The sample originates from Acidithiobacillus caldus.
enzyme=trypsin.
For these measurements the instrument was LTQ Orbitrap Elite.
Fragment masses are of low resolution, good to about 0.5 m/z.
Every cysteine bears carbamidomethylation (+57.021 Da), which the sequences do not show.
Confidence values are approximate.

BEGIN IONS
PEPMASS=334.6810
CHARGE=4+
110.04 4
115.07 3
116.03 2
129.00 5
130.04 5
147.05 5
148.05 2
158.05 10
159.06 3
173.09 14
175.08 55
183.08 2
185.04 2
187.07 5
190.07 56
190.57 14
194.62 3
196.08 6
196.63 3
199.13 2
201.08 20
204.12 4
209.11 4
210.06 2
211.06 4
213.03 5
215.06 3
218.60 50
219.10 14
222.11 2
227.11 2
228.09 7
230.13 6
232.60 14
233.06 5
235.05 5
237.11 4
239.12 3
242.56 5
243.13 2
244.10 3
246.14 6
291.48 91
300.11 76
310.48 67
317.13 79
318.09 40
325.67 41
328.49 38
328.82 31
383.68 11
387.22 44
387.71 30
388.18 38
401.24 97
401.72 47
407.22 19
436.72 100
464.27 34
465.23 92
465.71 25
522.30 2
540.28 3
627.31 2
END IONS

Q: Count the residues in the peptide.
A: A total of 12 residues.

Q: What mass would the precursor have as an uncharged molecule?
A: Neutral mass = 4 × (m/z − 1.00728) = 1334.695 Da.

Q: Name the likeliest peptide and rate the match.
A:
- VHAVGPDREEVK (prob. 0.99)

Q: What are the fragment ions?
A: 110.04 immonium H; 147.05 y1; 209.11 a2; 219.10 b2-H2O; 232.60 b5++; 237.11 b2; 246.14 y2; 407.22 b4; 436.72 y7++; 464.27 b5; 465.23 y8++

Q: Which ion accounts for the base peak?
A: At m/z 436.72 the ion is y7++, which denotes the last 7 residues (PDREEVK), charge 2+.